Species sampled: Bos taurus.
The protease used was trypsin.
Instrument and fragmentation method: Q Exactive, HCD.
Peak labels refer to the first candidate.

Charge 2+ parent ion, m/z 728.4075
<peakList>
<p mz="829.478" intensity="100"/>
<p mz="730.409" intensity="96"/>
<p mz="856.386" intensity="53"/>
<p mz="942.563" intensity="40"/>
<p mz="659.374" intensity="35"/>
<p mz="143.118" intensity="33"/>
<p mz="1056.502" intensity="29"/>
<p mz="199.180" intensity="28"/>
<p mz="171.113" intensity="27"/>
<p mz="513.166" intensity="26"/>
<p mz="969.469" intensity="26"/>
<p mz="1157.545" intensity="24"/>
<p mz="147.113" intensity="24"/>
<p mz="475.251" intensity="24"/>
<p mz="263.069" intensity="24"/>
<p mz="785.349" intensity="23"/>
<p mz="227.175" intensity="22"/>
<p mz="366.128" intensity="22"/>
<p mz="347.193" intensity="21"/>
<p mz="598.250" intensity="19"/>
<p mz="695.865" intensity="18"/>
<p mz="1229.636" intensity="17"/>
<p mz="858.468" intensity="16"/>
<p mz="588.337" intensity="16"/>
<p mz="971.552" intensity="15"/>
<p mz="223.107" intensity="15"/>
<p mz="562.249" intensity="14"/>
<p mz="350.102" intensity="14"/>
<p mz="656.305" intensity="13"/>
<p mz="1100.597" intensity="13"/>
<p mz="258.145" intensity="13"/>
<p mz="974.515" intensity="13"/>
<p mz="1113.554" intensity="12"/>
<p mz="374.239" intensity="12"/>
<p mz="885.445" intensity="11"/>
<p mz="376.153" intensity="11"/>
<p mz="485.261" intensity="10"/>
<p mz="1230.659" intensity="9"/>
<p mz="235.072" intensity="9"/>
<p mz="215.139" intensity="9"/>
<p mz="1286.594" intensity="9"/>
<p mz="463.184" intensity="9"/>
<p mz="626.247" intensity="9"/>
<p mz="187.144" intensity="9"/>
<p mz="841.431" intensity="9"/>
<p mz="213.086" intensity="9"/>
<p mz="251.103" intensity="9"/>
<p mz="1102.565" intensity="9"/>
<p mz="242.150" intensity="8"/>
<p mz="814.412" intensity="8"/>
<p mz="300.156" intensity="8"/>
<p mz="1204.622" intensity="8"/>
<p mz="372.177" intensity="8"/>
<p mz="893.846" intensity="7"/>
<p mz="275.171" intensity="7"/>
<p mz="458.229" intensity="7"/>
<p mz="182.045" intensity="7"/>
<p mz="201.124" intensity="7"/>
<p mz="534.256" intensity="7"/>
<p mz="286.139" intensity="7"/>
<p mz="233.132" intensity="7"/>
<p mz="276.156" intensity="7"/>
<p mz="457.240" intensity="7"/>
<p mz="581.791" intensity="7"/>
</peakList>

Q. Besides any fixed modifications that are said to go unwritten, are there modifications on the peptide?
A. No, none to report.

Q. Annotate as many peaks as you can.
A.
y1	147.113
a2	199.180
b2	227.175
y2-NH3	258.145
y2	275.171
int LEE	372.177
y3	374.239
b4	485.261
y6	730.409
y7	858.468
y8	971.552
y9	1100.597
y10	1229.636

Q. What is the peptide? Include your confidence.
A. LLEELQEQVVQK
How sure: confident, 99%
Other contenders: none
Probable second peptide in the scan: YSDM[+15.9949]IVAAIQAEK/2 at m/z 727.86, with b2 251.103, y2 276.156, y3 347.193, b3 366.128, y4 475.251, b4 513.166, y5 588.337, b5 626.247, y6 659.374, y8 829.478, y9 942.563, y11 1204.622